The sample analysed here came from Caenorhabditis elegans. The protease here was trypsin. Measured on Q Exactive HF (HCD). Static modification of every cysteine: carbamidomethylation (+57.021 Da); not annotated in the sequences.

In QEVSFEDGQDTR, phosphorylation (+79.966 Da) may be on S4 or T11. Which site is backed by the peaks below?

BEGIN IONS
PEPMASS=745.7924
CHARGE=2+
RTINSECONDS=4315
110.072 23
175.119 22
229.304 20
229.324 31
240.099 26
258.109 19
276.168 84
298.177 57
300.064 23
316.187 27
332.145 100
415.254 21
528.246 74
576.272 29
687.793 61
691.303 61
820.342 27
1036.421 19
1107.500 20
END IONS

A modification at S4 accounts for y2 at 276.168, y5 at 576.272 and y6 at 691.303, whereas one at T11 does not. QEVS(+79.97)FEDGQDTR, modified at S4.

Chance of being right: 99%
What each peak is:
175.119 y1
240.099 b2-H2O
258.109 b2
276.168 y2
576.272 y5
691.303 y6
820.342 y7